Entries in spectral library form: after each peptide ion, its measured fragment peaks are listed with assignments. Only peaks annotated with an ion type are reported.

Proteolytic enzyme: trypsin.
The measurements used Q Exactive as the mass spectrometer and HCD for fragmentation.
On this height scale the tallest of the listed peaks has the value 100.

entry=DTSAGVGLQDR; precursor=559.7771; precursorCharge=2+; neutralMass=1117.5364
Ion m/z      norm. int. % Annotation
======================================
86.097       43.5         imm. L/I
101.071      9.1          imm. Q
175.119      25.4         y1+
189.087      38.9         a2+
199.071      18.2         b2-H2O+
217.082      17.8         b2+
286.104      32.8         b3-H2O+
304.114      7.8          b3+
357.141      14.0         b4-H2O+
418.205      9.7          y3+
432.171      9.7          b5+
531.290      9.8          y4+
588.311      100.0        y5+
687.379      17.4         y6+
744.400      77.0         y7+
815.439      24.4         y8+
902.466      33.0         y9+
Estimated confidence: confident, 99%

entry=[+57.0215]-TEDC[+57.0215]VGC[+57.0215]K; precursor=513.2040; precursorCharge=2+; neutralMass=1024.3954
Ion m/z      norm. int. % Annotation
======================================
72.082       6.8          imm. V
74.061       10.3         imm. T
84.045       4.2          imm. E-H2O
84.082       11.9         imm. K-NH3
102.055      4.6          imm. E
129.103      24.4         y1-H2O+
130.087      5.6          y1-NH3+
131.082      60.9         a1+
133.043      4.0          imm. C(cam)
147.113      16.3         y1+
260.125      38.7         a2+
270.108      9.7          b2-H2O+
288.119      17.1         b2+
307.144      12.7         y2+
364.165      52.9         y3+
403.146      7.0          b3+
463.233      18.9         y4+
623.265      24.0         y5+
738.291      100.0        y6+
849.318      7.6          y7-H2O+
867.333      37.4         y7+
Estimated confidence: fairly confident, 85%

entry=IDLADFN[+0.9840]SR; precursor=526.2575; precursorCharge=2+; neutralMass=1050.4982
Ion m/z      norm. int. % Annotation
======================================
86.097       100.0        imm. L/I
120.081      4.0          imm. F
157.134      6.4          int(LA-CO)
175.119      5.3          y1+
185.129      4.7          int(LA)
201.123      14.2         a2+
229.118      28.2         b2+
262.151      49.3         y2+
300.156      4.6          int(DLA)
342.203      6.6          b3+
377.179      5.6          y3+
412.199      1.6          y7++
415.180      1.5          int(DLAD)
517.257      5.0          prec-H2O++
524.247      15.1         y4+
639.273      17.6         y5+
710.310      19.0         y6+
823.393      14.9         y7+
938.422      16.0         y8+
Estimated confidence: confident, 99%